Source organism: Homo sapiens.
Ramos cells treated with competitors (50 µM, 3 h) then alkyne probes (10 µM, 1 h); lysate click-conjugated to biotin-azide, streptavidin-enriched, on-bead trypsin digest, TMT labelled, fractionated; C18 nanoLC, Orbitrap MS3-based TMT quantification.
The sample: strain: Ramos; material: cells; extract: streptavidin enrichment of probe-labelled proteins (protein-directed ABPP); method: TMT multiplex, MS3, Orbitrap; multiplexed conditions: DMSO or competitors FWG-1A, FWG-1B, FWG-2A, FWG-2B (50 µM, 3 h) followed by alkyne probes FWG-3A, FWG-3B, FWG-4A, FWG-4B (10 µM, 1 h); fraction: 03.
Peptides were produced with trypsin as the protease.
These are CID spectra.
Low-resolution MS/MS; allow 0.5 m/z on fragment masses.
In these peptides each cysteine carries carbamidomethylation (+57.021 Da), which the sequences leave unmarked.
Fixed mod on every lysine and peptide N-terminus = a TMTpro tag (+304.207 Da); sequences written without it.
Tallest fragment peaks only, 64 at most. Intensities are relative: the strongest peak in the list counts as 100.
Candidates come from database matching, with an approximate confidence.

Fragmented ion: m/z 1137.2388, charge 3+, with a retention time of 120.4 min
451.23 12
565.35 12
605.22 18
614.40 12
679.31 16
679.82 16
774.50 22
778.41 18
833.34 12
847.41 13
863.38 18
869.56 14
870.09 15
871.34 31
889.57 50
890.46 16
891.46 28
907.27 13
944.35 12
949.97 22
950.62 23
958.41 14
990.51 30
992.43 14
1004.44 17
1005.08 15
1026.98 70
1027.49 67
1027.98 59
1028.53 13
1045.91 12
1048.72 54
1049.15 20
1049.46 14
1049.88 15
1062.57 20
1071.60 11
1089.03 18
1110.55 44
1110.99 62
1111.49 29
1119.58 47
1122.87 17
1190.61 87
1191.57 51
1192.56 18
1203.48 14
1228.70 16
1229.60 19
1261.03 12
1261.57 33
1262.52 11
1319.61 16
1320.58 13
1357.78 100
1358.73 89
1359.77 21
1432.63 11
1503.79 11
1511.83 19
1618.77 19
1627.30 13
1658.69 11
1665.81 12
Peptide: GRELEPELEPGPGPGSALEPGEEFEIVDR (prob. 90%)
Mods: only the fixed ones
Calculated monoisotopic mass: 3408.7010 Da
Intensity explained: 46%
Bond coverage: 12 of 28
Protein match: RUN and FYVE domain-containing protein 1 (RUFY1, Q96T51)
Position in protein: 13-41
Protein's organism: Homo sapiens
Measured neutral mass: 3408.695 Da
Assignments: b9 = 1357.78; b9 13C = 1358.73; y10 = 1190.61; y20²⁺ = 1026.98; b19²⁺ = 1110.99; y10 13C = 1191.57; b5 = 889.57; y24²⁺ = 1261.57; y18²⁺ = 949.97; b11 = 1511.83; b28²⁺ = 1618.77; y6 = 778.41; b8 = 1228.70; b5 13C = 890.46; y11 = 1319.61; b9²⁺ = 679.31; y11 13C = 1320.58; y7 = 907.27; b13 = 1665.81; y5-NH3 = 614.40; y12 = 1432.63; y13 = 1503.79